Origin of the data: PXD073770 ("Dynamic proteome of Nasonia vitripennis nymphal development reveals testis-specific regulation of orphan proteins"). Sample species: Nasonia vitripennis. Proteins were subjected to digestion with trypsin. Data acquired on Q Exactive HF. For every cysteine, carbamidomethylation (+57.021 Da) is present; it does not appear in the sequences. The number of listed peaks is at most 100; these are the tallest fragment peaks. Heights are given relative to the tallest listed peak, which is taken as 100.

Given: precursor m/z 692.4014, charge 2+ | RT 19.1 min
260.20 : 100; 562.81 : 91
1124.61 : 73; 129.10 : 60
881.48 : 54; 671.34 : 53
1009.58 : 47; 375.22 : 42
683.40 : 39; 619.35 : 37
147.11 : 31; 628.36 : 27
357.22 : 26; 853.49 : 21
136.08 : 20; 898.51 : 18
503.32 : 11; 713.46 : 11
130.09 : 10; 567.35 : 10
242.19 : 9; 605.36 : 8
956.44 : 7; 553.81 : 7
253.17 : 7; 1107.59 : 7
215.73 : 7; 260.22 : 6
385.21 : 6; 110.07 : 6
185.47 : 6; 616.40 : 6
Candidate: LRSQGEPIKDLK (0.99)
Modifications: none | Elemental formula: C60H106N18O19 | Theoretical neutral mass: 1382.7882 Da | Explained intensity: 85% | Bond coverage: 6 of 11 | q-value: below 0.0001 | Stretches of unproven order: L1-E6
Fragment assignments: 147.11 (y1), 260.20 (y2), 375.22 (y3), 503.32 (y4), 616.40 (y5), 713.46 (y6), 671.34 (b6), 881.48 (b8), 1009.58 (b9), 1124.61 (b10), 562.81 (b10++), 619.35 (b11++), 129.10 (y1-H2O), 130.09 (y1-NH3), 242.19 (y2-H2O), 357.22 (y3-H2O), 253.17 (b2-NH3), 1107.59 (b10-NH3), 553.81 (b10-H2O++), 683.40 (precursor-H2O++), 567.35 (int(PIKDL))